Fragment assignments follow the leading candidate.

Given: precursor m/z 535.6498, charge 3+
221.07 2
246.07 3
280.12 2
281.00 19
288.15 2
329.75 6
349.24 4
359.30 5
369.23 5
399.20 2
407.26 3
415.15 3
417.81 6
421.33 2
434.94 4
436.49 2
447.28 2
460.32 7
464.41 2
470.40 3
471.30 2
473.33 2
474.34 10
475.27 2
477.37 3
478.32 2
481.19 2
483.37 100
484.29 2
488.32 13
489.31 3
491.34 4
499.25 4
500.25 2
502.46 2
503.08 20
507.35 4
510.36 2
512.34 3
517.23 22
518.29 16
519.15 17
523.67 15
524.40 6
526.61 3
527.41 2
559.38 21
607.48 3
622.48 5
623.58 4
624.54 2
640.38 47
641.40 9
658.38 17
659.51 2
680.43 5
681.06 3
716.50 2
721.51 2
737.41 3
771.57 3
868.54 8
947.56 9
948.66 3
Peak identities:
246.07	y2 +AR
359.30	y3 +L
488.32	y4 +E
559.38	y5 +A
658.38	y6 +V
771.57	y7 +I
868.54	y8 +P
434.94	y8^2
483.37	y9^2 +P
640.38	b6
737.41	b7 +P
369.23	b7^2
947.56	b9 +PI
523.67	b10^2 +V
680.43	b13^2 +AEL
474.34	b9^2 or y9-H2O^2
489.31	y4 13C
659.51	y6 13C
948.66	b9 13C
Best match: LQDLGLPPIVAELAR - 99%
Modifications: none
Molecular formula: C73H125N19O21
Error: -1.4 ppm
Precursor neutral mass: 1603.928 Da
Order not fixed by the main ion series: L1-L6, A14-R15

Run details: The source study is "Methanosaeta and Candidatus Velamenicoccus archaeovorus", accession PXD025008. Conditions of this sample: run type: fraction series; organism: Methanosaeta and Candidatus Velamenicoccus archaeovorus (enrichment culture); material: cells; medium: methanogenic medium with limonene as carbon source; fraction: gel slice 01. The proteins were cleaved with trypsin. Run on LTQ Orbitrap Velos, fragmented with CID. Low-resolution MS/MS; allow 0.5 m/z on fragment masses.